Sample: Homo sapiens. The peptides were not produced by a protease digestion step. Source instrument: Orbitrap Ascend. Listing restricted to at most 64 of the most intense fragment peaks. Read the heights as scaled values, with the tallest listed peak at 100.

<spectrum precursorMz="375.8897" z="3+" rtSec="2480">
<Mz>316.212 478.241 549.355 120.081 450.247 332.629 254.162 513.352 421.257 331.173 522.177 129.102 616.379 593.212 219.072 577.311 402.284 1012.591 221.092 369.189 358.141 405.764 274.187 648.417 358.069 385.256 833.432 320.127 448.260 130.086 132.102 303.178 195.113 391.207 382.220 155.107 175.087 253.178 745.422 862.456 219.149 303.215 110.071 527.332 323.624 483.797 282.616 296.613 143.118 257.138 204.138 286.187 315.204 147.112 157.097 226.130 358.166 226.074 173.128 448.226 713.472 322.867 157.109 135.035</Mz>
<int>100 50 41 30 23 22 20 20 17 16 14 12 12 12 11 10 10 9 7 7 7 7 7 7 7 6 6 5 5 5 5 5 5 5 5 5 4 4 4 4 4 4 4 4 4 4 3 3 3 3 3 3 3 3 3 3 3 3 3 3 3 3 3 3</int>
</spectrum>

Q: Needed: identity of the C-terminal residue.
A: Lysine (K).

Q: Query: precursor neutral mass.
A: The m/z less the proton mass (1.00728), all multiplied by 3, is 1124.647 Da.

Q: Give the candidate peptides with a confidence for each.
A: {"RSSFVFVRK": "99%"}

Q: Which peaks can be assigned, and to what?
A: y1 = 147.11, y2 = 303.22, y3 = 402.28, y4 = 549.36, y5 = 648.42, b3 = 331.17, b4 = 478.24, b5 = 577.31, y1-18 = 129.10, y1-17 = 130.09, y2-17 = 286.19, y3-17 = 385.26, b2-18 = 226.13, a3 = 303.18, a4 = 450.25, imm(F) = 120.08

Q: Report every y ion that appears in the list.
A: y1, y2, y3, y4 and y5.

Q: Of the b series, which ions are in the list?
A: b3, b4 and b5.

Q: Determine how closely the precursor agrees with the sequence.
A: Error in ppm: +1.6 (calculated m/z 375.8891).

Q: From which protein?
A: E3 ubiquitin-protein ligase HECTD1 (HECTD1, Q9ULT8), residues 1048 to 1056.